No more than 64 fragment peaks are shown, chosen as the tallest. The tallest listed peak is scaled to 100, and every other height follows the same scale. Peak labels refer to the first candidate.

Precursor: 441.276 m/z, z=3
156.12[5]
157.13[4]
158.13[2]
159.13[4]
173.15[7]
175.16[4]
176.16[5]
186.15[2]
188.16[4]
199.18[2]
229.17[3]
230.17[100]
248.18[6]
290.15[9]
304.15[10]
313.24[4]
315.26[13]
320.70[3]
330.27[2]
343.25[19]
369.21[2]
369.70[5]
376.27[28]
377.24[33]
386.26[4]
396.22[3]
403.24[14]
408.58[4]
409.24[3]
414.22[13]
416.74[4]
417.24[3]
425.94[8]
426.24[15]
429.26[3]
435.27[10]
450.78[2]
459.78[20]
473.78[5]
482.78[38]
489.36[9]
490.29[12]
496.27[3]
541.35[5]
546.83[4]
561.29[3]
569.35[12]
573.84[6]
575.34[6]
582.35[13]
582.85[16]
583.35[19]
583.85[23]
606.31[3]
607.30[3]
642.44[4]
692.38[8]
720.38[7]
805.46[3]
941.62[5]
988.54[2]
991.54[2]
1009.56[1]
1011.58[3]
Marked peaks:
230.17 cleaved tag
376.27 y1
343.25 b1
315.26 a1
490.29 b2
435.27 precursor-18^3+
489.36 y2
692.38 a4
720.38 b4
Ranked matches:
1. (+229.16)-LM(+15.99)TELLK(+229.16), 98%
Mods: a TMT 6/10/11-plex tag on the N-terminus, oxidation on M2 and a TMT 6/10/11-plex tag on K7 | Formula: C54[13C]8H110N10[15N]2O16S | Monoisotopic mass: 1320.8093 Da | Bond coverage: 5 of 6 | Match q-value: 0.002 | Measured neutral mass: 1320.806 Da | Order not shown by the fragments: T3-E4

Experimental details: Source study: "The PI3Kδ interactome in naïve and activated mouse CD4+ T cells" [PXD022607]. Sampled organism(s): Mus musculus. Recorded for this sample: material: CD4+ T cell blasts; extract: streptavidin affinity purification; mixed: p110δ-AviTag vs control pull-down, unstimulated vs TCR-stimulated. The peptides result from digestion with trypsin. MS/MS on Q Exactive Plus, fragmentation by HCD.